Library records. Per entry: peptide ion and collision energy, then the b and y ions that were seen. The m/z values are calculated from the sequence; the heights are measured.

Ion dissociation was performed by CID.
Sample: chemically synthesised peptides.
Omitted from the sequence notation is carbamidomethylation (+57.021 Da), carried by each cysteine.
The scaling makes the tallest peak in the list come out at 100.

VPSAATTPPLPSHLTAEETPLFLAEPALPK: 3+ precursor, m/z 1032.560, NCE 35
355.198 1 b4
357.250 1 y3
363.213 1 y7++
426.235 5 b5
428.287 2 y4
493.289 4 y9++
525.340 23 y5
527.282 3 b6
549.832 1 y10++
598.358 4 y11++
628.330 16 b7
628.835 16 b13++
648.882 2 y12++
654.382 9 y6
685.377 5 b14++
713.403 2 y13++
725.383 15 b8
725.419 15 y7
735.901 6 b15++
771.420 5 b16++
777.924 2 y14++
813.443 2 y15++
822.436 1 b9
835.941 12 b17++
838.503 18 y8
863.967 1 y16++
900.462 19 b18++
920.509 1 y17++
935.520 9 b10
985.572 16 y9
989.038 4 y18++
1056.055 7 b21++
1098.656 4 y10
1119.604 2 b12
1137.623 2 y21++
1195.708 100 y11
1256.663 3 b13
1296.756 27 y12
1370.216 5 b27++
1371.242 14 y26++
1425.799 14 y13
1470.795 1 b15
1475.284 1 b29++
1498.803 1 y29++
1541.832 1 b16
1554.841 11 y14
1625.879 9 y15
1670.875 1 b17
1726.926 9 y16
1799.917 1 b18
1840.010 2 y17
1900.965 3 b19
1977.069 1 y18
1998.018 1 b20

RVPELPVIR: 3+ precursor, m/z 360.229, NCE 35
128.592 1 b2++
144.605 1 y2++
175.119 1 y1
177.118 1 b3++
194.139 1 y3++
241.640 2 b4++
242.666 100 y4++
256.177 1 b2
288.203 3 y2
298.182 32 b5++
299.208 6 y5++
346.708 6 b6++
353.230 1 b3
363.729 1 y6++
387.271 4 y3
412.255 1 y7++
452.784 1 b8++
482.272 37 b4
484.324 57 y4
595.356 40 b5
597.408 3 y5
791.477 1 b7
904.561 1 b8

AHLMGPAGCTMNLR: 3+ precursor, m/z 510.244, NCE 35
175.119 5 y1
209.103 2 b2
227.118 1 b4++
267.147 3 y4++
288.203 5 y2
304.155 3 b6++
317.671 70 y5++
322.187 3 b3
339.673 10 b7++
368.184 15 b8++
397.686 12 y6++
402.246 15 y3
426.197 23 y7++
448.199 86 b9++
453.228 12 b4
461.715 6 y8++
498.723 65 b10++
510.242 1 y9++
510.249 1 b5
533.286 24 y4
538.752 8 y10++
564.243 19 b11++
604.273 4 y11++
607.302 1 b6
621.265 5 b12++
634.334 100 y5
660.815 1 y12++
677.807 8 b13++
678.339 22 b7
729.344 2 y13++
735.361 6 b8
794.365 8 y6
851.386 6 y7
895.391 18 b9
922.423 1 y8
996.439 1 b10

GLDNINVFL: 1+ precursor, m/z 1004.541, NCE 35
378.239 1 y3
400.183 2 b4
492.282 5 y4
513.267 13 b5
605.366 3 y5
627.310 8 b6
719.409 2 y6
726.378 100 b7
834.436 1 y7
873.446 59 b8
947.520 1 y8

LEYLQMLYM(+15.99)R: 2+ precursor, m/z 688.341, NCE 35
243.134 19 b2
322.154 15 y2
365.175 1 y5++
406.197 35 b3
429.204 17 y6++
485.218 100 y3
519.281 20 b4
567.278 47 y8++
598.302 54 y4
631.799 3 y9++
647.340 33 b5
729.342 72 y5
778.380 28 b6
857.401 73 y6
891.464 59 b7
970.485 30 y7
1054.528 16 b8
1133.548 51 y8
1201.563 14 b9
1262.591 1 y9

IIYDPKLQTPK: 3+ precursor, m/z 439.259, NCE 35
147.113 1 y1
173.110 1 y3++
227.175 9 b2
237.140 1 y4++
244.166 1 y2
293.682 1 y5++
345.213 1 y3
357.729 1 y6++
365.710 1 b6++
390.239 1 b3
406.255 100 y7++
422.252 1 b7++
463.769 1 y8++
473.272 1 y4
486.282 1 b8++
505.266 25 b4
536.805 1 b9++
545.301 60 y9++
585.332 1 b10++
586.356 1 y5
601.843 7 y10++
602.318 7 b5
714.451 1 y6
730.413 1 b6
811.504 1 y7
926.531 1 y8
971.556 1 b8

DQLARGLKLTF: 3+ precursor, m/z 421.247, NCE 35
166.086 8 y1
244.093 24 b2
267.134 4 y2
292.661 2 b5++
321.172 1 b6++
339.713 2 y6++
357.177 6 b3
377.714 1 b7++
380.218 1 y3
417.763 1 y7++
428.214 1 b4
453.282 29 y8++
498.303 1 b9++
508.313 2 y4
509.824 100 y9++
548.827 14 b10++
573.853 2 y10++
584.315 1 b5
621.397 1 y5
641.337 1 b6
678.419 2 y6
754.421 2 b7

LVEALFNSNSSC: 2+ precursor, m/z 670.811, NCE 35
213.160 6 b2
266.081 5 y2
342.202 16 b3
353.113 5 y3
413.239 26 b4
467.155 24 y4
526.324 68 b5
554.188 61 y5
787.435 49 b7
815.299 100 y7
874.467 14 b8
928.383 22 y8
988.510 10 b9
999.420 25 y9
1075.542 8 b10
1162.574 23 b11

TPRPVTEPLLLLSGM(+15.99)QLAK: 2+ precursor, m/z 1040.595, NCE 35
331.234 6 y3
355.209 11 b3
452.262 4 b4
459.293 10 y4
496.282 7 b9++
545.320 4 y10++
551.330 14 b5
606.328 7 y5
609.366 17 b11++
650.389 8 y12++
652.378 13 b6
663.349 16 y6
665.908 12 b12++
709.424 7 b13++
750.381 40 y7
765.434 9 y14++
781.420 100 b7
811.453 11 b15++
863.466 41 y8
863.495 41 y16++
875.482 27 b16++
878.473 13 b8
932.024 19 b17++
941.545 93 y17++
967.543 28 b18++
976.550 70 y9
990.072 27 y18++
991.557 52 b9
1089.634 16 y10
1104.641 70 b10
1202.718 6 y11
1217.725 88 b11
1299.771 64 y12
1330.809 78 b12
1417.841 27 b13
1428.813 5 y13
1474.863 13 b14
1529.861 10 y14
1621.898 11 b15
1628.929 3 y15
1725.982 25 y16
1749.957 6 b16
1863.041 5 b17
1882.083 1 y17
1934.078 3 b18

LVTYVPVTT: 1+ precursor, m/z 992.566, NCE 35
314.207 1 b3
320.182 1 y3
417.234 100 y4
477.271 20 b4
516.303 8 y5
576.339 60 b5
673.392 10 b6
679.366 5 y6
772.460 25 b7
780.414 6 y7
873.508 40 b8
879.482 1 y8

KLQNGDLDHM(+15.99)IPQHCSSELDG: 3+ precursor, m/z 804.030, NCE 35
242.186 1 b2
271.158 1 b5++
304.150 4 y3
370.245 2 b3
385.214 3 b7++
433.193 2 y4
484.288 4 b4
511.257 27 b9++
520.225 3 y5
541.309 3 b5
565.233 4 y10++
584.774 38 b10++
607.257 4 y6
621.775 5 y11++
641.316 78 b11++
656.336 24 b6
695.292 5 y12++
753.872 14 b13++
763.822 14 y13++
767.288 27 y7
769.420 9 b7
821.335 2 y14++
822.402 23 b14++
877.877 11 y15++
884.447 27 b8
902.417 19 b15++
904.346 13 y8
935.391 3 y16++
945.933 17 b16++
963.901 4 y17++
989.449 16 b17++
1020.923 4 y18++
1021.506 19 b9
1032.405 3 y9
1053.970 100 b18++
1084.952 3 y19++
1110.512 37 b19++
1129.458 49 y10
1141.494 28 y20++
1168.542 4 b10
1242.542 7 y11
1281.626 5 b11
1378.678 1 b12
1389.577 3 y12
1506.737 1 b13
1526.636 1 y13
1754.747 1 y15